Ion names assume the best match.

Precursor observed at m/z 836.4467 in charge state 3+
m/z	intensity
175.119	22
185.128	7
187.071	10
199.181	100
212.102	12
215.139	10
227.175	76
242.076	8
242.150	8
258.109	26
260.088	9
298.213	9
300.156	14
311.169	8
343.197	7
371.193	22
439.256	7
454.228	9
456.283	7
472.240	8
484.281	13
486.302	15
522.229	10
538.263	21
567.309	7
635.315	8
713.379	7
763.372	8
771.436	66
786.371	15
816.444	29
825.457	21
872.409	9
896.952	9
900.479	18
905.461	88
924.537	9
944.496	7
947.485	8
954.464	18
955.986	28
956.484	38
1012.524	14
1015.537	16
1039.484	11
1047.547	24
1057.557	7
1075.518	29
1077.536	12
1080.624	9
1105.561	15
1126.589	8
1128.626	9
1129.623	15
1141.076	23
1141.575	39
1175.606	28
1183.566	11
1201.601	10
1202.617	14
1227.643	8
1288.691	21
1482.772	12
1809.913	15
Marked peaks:
mz,ion
175.12,y1 +R
486.30,y4 +PTL
771.44,y7 +PST
900.48,y8 +E
1047.55,y9 +F
1175.61,y10 +Q
1288.69,y11 +L
713.38,y12^2 +H
1482.77,y13 +G
1809.91,y16 +PTE
905.46,y16^2
955.99,y17^2 +T
1012.52,y18^2 +L
1105.56,y20^2 +GE
1141.08,y21^2 +A
227.18,b2 +LL
298.21,b3 +A
484.28,b5 +GE
896.95,y16-NH3^2
199.18,a2
456.28,a5
185.13,LA internal
187.07,GE internal
215.14,LT internal
242.15,LQ internal
258.11,AGE internal
300.16,GEL internal
371.19,LAGE internal
522.23,PTEGH internal
635.32,PTEGHL internal
956.48,y17^2 isotope
1141.58,y21^2 isotope
Possible sequences: {"LLAGELTPTEGHLQFEPSTPTLR": "99%"}
Molecular formula: C112H179N29O36 | Calculated mass: 2506.3068 Da | Mass error: +4.6 ppm | Intensity explained: 68% | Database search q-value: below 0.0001 | Observed mass: 2506.318 Da | Stretches of unproven order: G4-E5, P8-E10, P17-T19, P20-L22

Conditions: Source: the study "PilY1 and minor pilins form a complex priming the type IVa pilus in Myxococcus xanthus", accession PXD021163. The specimen is from Myxococcus xanthus DK 1622. Conditions of this sample: strain: DK1622 derivative. Protease for the digest: trypsin. Measured on Q Exactive.